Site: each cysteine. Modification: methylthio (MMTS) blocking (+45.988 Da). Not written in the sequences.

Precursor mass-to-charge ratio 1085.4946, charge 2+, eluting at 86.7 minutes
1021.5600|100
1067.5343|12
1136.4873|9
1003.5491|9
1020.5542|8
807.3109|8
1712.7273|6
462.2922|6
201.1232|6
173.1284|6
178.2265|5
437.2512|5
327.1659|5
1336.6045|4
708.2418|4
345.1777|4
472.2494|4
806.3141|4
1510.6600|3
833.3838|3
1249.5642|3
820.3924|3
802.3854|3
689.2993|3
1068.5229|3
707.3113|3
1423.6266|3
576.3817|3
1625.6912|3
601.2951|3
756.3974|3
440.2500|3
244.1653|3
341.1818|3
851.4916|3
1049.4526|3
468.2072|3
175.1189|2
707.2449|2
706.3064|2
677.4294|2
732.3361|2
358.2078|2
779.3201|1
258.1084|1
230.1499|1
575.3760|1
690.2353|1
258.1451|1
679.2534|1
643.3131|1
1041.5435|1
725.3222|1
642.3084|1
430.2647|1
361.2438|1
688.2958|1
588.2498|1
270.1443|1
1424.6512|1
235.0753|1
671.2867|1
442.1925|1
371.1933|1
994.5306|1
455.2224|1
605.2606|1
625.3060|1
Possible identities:
1. TVSGISDSSSLSSETMENNPK, 99%
Precursor error: +0.1 ppm
Bond coverage: 16 of 20
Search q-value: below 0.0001
From protein: Protein diaphanous homolog 3 (Diaph3, Q9Z207)
Residues whose order the peaks leave open: T1-V2, S3-G4, S13-E14, P20-K21
Fragment matches:
  1136.49 y10
  1712.73 y16
  201.12 b2
  173.13 a2
  327.17 b4-H2O
  1336.60 y12
  345.18 b4
  472.25 y4
  1510.66 y14
  833.38 y7
  1249.56 y11
  1423.63 y13
  1625.69 y15
  601.30 y5
  440.25 b5-H2O
  244.17 y2
  341.18 y3-NH3
  1049.45 y9
  732.34 y6
  358.21 y3
  258.15 int SGI
  642.31 b7-H2O
  270.14 b3-H2O
  455.22 y4-NH3

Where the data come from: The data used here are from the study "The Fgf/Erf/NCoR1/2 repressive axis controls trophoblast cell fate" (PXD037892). Sample source (organism): Mus musculus. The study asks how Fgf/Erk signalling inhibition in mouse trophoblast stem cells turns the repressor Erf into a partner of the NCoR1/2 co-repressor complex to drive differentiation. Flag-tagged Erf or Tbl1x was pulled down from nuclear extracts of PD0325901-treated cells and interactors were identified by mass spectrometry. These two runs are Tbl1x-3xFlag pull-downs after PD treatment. Enzyme used for proteolysis: trypsin. Ions fragmented via HCD.